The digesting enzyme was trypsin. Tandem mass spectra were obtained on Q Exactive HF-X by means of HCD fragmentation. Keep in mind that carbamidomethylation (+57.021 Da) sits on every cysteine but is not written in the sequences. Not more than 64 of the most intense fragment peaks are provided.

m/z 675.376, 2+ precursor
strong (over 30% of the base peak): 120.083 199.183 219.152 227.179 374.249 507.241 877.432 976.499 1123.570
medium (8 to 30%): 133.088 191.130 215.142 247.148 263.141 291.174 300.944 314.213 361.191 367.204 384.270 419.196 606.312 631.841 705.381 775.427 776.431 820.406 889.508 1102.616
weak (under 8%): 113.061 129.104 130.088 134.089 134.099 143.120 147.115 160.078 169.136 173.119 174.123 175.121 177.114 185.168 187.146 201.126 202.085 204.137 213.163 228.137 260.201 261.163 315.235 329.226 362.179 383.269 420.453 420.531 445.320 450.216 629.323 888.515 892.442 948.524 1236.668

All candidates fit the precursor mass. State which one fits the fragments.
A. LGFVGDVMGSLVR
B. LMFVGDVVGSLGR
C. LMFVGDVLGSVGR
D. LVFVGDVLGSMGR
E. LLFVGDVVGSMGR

Candidate E, LLFVGDVVGSMGR. Matched b and y ions per candidate: 1 for A, 1 for B, 1 for C, 4 for D and 11 for E.

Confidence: confident
Annotation: 877.432 -> y9; 227.179 -> b2; 199.183 -> a2; 120.083 -> imm F; 219.152 -> internal FV-CO; 976.499 -> y10; 1123.570 -> y11; 374.249 -> b3; 507.241 -> y5; 606.312 -> y6; 705.381 -> y7; 247.148 -> internal FV; 820.406 -> y8; 419.196 -> internal FVGD; 175.121 -> y1; 261.163 -> internal LF; 450.216 -> y4